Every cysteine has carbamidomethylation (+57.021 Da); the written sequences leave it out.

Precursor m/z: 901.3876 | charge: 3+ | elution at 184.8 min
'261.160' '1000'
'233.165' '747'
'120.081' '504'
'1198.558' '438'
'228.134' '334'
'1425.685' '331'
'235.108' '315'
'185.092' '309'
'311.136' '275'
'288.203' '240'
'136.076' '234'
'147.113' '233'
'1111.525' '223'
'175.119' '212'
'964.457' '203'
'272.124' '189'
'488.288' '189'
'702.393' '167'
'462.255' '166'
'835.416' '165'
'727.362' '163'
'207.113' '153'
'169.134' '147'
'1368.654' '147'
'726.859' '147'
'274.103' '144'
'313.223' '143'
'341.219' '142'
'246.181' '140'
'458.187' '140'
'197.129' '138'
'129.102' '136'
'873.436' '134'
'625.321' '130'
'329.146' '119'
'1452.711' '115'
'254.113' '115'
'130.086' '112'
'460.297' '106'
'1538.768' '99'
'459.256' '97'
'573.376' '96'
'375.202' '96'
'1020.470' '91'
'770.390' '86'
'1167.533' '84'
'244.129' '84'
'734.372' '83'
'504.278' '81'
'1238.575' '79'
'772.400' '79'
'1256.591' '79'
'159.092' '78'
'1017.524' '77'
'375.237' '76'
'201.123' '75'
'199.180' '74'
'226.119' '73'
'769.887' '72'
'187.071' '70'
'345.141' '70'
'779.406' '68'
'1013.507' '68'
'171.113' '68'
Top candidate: [Acetyl]-AASGESGTSGGGGSTEEAFM[Oxidation]TFYSEVK
Est. probability: 99%
Mods: acetylation on the N-terminus and oxidation on M20 | Molecular formula: C113H168N28O47S | Calculated monoisotopic mass: 2701.1337 Da | Precursor mass error: +2.7 ppm | Bond coverage: 12 of 26 | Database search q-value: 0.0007 | Species: Homo sapiens | Precursor neutral mass: 2701.141 Da
What each peak is:
mz,ion
120.081,Imm-F
129.102,y1-H2O
130.086,y1-NH3
136.076,Imm-Y
147.113,y1
185.092,b2
244.129,a3
246.181,y2
254.113,b3-H2O
272.124,b3
274.103,SGE internal
311.136,b4-H2O
329.146,b4
345.141,ASGE internal
458.187,b5
462.255,y4
625.321,y5
873.436,y7
1020.470,y8
1167.533,y9
1238.575,y10
Likely also present: LFIGGLSFETTEESLR (2+, m/z 899.97): y1 175.119, b2 261.160, y2 288.203, y3 375.237, b5 488.288, y4 504.278, y6 734.372, y7 835.416, y8 964.457, y9 1111.525, y10 1198.558, y13 1425.685, y14 1538.768

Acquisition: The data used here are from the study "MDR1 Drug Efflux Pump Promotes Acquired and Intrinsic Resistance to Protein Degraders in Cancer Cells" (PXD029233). The sample originates from Homo sapiens. Digestion was done with trypsin. For these spectra the fragmentation method was HCD.